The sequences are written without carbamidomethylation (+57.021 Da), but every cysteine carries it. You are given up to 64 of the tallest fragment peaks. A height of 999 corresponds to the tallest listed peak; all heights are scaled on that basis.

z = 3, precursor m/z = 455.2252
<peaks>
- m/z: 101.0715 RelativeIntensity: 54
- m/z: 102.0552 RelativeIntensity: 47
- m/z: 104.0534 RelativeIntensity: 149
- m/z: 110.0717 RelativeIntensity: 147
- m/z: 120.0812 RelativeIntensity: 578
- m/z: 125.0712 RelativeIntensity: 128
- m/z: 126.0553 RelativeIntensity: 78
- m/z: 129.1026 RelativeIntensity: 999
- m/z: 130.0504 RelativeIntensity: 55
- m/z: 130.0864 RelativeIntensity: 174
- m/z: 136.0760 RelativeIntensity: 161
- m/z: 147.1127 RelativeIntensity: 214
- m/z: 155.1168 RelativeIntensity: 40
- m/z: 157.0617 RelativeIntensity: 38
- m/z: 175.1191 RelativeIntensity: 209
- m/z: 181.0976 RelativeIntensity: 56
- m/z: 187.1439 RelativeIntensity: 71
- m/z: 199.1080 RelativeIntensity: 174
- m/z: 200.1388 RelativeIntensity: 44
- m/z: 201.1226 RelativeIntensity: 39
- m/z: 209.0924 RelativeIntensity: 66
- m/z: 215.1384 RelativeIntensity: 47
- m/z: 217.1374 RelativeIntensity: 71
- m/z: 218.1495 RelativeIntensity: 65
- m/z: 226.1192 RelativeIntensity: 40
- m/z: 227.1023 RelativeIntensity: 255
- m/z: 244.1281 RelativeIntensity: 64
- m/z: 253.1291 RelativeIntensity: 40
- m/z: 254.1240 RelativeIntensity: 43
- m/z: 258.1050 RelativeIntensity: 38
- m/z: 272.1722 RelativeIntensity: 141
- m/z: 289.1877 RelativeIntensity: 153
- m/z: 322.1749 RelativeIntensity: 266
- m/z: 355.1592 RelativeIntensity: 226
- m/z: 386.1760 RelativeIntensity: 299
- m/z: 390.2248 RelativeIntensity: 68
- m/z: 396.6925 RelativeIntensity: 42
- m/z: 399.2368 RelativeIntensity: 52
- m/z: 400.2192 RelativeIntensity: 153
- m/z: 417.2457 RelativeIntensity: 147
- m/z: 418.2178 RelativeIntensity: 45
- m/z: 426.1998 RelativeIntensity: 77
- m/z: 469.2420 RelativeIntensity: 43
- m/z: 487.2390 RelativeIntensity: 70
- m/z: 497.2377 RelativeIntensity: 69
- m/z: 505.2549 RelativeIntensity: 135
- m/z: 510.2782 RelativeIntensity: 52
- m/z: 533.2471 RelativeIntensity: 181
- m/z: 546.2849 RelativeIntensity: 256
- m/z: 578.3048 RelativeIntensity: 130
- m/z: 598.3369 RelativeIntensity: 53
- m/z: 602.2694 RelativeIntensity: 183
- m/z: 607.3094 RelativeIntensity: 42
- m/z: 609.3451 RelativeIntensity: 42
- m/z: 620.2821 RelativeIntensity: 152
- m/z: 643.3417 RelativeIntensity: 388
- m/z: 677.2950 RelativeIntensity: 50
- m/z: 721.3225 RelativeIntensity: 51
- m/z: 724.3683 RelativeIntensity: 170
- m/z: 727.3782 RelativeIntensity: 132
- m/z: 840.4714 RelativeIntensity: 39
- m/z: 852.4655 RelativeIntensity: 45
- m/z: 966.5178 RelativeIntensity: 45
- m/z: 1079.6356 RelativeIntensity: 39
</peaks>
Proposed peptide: N(+0.98)NRFSTPEQAAK
P(correct): 70%
Alternatives: NN(+0.98)RFSTPEQAAK [25%]
The doubt is over which residue is modified.
Protein: Heterogeneous nuclear ribonucleoprotein L (HNRNPL, P14866)
Protein positions: 482-493
Peak assignments (first sequence):
129.10 → y1-H2O
120.08 → immonium F
643.34 → y6
386.18 → b3
322.17 → y6(2+)
546.28 → y5
227.10 → int PE
355.16 → int PEQ
147.11 → y1
602.27 → b5-H2O
533.25 → b4
199.11 → int TP
130.09 → y1-NH3
289.19 → y3
400.22 → y4-NH3
620.28 → b5
417.25 → y4
505.25 → a4
426.20 → int PEQA
497.24 → int PEQAA
209.09 → int PE-H2O
218.15 → y2
181.10 → int TP-H2O
101.07 → immonium Q
399.24 → y4-H2O
721.32 → b6
102.06 → immonium E
418.22 → int NRF
200.14 → y2-H2O
201.12 → y2-NH3

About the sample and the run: The sample derives from Homo sapiens. Proteins were subjected to digestion with trypsin. Spectra were acquired by HCD fragmentation.